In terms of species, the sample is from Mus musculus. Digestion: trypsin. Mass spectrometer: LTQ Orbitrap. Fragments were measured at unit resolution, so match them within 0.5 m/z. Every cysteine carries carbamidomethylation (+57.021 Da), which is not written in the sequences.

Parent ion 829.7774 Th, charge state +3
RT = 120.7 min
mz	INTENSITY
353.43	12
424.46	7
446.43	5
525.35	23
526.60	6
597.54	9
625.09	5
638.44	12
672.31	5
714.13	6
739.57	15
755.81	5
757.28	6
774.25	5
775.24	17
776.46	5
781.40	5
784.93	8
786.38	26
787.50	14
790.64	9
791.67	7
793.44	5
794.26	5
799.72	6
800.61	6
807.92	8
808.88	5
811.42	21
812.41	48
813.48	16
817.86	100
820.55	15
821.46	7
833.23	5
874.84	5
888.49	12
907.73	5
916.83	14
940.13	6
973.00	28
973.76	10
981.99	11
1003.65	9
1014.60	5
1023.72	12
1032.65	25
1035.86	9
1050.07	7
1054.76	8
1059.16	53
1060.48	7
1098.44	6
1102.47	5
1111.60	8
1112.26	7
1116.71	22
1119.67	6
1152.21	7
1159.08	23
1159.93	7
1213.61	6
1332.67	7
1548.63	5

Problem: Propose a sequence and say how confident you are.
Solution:
* LGSAADFLLDISETDLSTLTASIK[Label:13C(6)], high, 99%

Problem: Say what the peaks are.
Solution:
353.43 → y3+
424.46 → y4+
525.35 → y5+
638.44 → y6+
739.57 → y7+
775.24 → b15++ or b8+
800.61 → y15++
888.49 → b9+
916.83 → b18-H2O++
973.00 → b19-H2O++
981.99 → b19++
1003.65 → b10+
1023.72 → b20-H2O++
1032.65 → b20++
1035.86 → y19-H2O++
1054.76 → y10+
1059.16 → b21-H2O++
1111.60 → b22++
1116.71 → b11+
1159.08 → y22++ or b23-H2O++
1332.67 → b13+
1548.63 → b15+

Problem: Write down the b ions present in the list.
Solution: b9, b10, b11, b13, b15, b19, b20 and b22.

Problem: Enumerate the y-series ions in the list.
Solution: y3, y4, y5, y6, y7, y10 and y15.

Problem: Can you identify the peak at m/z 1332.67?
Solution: It is b13+ at m/z 1332.67: the first 13 residues (LGSAADFLLDISE), charge 1+.

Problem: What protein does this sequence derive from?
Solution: Filamin-B (Flnb, Q80X90), residues 1920 to 1943.